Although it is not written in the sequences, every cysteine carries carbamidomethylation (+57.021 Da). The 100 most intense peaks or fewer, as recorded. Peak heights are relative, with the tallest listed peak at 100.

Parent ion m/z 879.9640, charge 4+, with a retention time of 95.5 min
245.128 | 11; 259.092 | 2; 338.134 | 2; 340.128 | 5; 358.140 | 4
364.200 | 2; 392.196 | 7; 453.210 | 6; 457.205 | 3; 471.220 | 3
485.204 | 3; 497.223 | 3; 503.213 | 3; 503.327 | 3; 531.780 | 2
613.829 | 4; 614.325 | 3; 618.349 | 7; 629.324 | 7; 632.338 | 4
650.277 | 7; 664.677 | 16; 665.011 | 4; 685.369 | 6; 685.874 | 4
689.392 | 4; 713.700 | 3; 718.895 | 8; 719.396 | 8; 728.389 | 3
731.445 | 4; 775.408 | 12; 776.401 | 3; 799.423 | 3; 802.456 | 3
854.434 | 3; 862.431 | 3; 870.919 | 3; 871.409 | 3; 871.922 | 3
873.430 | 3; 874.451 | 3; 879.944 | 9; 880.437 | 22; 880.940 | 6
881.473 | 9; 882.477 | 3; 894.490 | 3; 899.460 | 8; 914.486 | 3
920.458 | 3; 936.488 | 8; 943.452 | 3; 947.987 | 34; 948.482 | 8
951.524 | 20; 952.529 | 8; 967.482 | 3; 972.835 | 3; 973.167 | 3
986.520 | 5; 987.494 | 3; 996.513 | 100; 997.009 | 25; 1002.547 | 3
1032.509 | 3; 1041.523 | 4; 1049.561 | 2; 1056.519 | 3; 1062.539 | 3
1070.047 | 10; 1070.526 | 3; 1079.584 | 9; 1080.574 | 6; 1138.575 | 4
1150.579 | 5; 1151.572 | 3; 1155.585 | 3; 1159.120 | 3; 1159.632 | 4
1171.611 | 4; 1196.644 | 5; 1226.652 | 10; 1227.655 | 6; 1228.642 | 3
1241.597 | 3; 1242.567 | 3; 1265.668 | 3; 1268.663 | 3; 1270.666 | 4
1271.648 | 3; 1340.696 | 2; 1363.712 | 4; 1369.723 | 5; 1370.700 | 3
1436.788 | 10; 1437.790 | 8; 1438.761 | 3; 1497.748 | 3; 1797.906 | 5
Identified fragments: 503.33: y4+, 618.35: y5+, 731.45: y6+, 894.49: y7+, 951.52: y8+, 1079.58: y9+, 1226.65: y10+, 613.83: y10++, 1436.79: y12+, 718.90: y12++, 1159.12: y20++, 1265.67: y22++, 358.14: b2+, 471.22: b3+, 1062.54: y9-NH3+, 531.78: y9-NH3++, 340.13: b2-H2O+, 453.21: b3-H2O+, 854.43: b14-NH3++, 967.48: b16-H2O++, 1032.51: b17-NH3++, 614.33: y10++ isotope, 719.40: y12++ isotope, 952.53: y8+ isotope, 1159.63: y20++ isotope, 1227.66: y10+ isotope, 1437.79: y12+ isotope
Hits:
1. [Acetyl]-WELLQQM[Oxidation]NVGTRPINLEPIFQGYIDSLKR 35%

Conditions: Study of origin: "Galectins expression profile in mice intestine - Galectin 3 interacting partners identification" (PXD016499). Species of origin: Mus musculus. Protease used: trypsin. Fragmentation = HCD.